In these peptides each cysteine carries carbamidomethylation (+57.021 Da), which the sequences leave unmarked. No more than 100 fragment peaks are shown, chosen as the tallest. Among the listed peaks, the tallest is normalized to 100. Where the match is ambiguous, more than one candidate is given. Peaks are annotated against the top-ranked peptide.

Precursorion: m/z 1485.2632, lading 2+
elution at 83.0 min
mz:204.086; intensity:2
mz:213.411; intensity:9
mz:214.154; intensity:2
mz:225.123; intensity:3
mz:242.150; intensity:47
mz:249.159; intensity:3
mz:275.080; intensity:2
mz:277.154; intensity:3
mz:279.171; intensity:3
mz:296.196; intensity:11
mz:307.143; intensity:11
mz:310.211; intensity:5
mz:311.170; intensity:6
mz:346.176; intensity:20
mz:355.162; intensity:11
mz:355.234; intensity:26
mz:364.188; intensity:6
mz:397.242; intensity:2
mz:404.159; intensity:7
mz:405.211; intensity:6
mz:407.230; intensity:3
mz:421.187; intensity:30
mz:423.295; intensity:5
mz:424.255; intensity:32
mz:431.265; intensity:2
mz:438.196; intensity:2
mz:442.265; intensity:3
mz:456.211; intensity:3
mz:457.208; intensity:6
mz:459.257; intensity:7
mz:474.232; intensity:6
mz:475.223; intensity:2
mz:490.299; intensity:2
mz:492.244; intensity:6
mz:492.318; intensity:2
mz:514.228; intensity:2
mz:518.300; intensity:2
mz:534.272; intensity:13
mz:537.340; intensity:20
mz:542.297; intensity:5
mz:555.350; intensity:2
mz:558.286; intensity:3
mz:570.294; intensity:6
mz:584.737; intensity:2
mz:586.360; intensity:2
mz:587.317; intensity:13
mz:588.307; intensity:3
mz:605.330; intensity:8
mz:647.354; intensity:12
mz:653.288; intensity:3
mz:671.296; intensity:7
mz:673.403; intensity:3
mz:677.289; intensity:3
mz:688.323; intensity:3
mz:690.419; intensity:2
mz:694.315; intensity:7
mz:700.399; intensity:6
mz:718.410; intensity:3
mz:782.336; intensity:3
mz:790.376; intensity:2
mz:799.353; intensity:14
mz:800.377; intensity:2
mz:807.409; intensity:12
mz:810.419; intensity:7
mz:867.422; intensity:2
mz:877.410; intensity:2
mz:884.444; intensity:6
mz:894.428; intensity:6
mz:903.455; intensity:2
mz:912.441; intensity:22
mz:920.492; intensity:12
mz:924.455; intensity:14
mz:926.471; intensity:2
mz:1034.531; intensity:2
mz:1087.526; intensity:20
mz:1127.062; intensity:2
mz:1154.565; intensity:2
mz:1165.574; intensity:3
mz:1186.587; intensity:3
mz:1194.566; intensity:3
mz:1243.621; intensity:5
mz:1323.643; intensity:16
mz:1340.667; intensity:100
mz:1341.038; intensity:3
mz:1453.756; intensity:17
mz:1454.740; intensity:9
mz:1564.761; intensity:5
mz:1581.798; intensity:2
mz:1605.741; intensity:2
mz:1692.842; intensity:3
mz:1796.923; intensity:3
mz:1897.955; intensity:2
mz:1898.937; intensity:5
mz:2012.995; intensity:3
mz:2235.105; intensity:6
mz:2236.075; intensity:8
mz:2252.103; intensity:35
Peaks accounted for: y2 at 307.143; y3 at 421.187; y4 at 534.272; y5 at 647.354; y6 at 810.419; y7 at 924.455; y8 at 1087.526; y9 at 1186.587; y10 at 1243.621; y11 at 1340.667; y12 at 1453.756; y13 at 1581.798; y15 at 1796.923; y16 at 1897.955; y17 at 2012.995; y20 at 2252.103; b2 at 242.150; b3 at 355.234; b4 at 518.300; b5 at 605.330; b6 at 718.410; y3-NH3 at 404.159; y11-NH3 at 1323.643; y13-NH3 at 1564.761; y14-NH3 at 1692.842; y20-NH3 at 2235.105; b2-NH3 at 225.123; b5-H2O at 587.317; b5-NH3 at 588.307; b6-H2O at 700.399; a2 at 214.154; a4 at 490.299; a6 at 690.419; internal LY-CO at 249.159; internal NC at 275.080; internal LY at 277.154; internal LYS-H2O at 346.176; internal PAAD at 355.162; internal LYS at 364.188; internal QLY at 405.211; internal PAADT at 456.211; internal QLYS at 492.244
Shortlist:
- LQLYSIPAADTSQQLPGVYNYLINCK (0.99)
Chemical formula: C134H209N33O41S; Precursor mass error: +3.8 ppm; Matched intensity: 62%; Source protein: Transglutaminase-like domain-containing protein (DPMN_165243, A0A9D4EVQ6); Organism: Dreissena polymorpha; Precursor neutral mass: 2968.512 Da

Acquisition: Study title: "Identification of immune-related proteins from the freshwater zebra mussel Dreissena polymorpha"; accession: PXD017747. The sample derives from Dreissena polymorpha. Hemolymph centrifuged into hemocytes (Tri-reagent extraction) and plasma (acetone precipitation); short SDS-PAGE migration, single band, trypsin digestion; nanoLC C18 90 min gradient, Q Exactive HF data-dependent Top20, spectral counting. The proteins were cleaved with trypsin. The spectra were recorded on Q Exactive HF.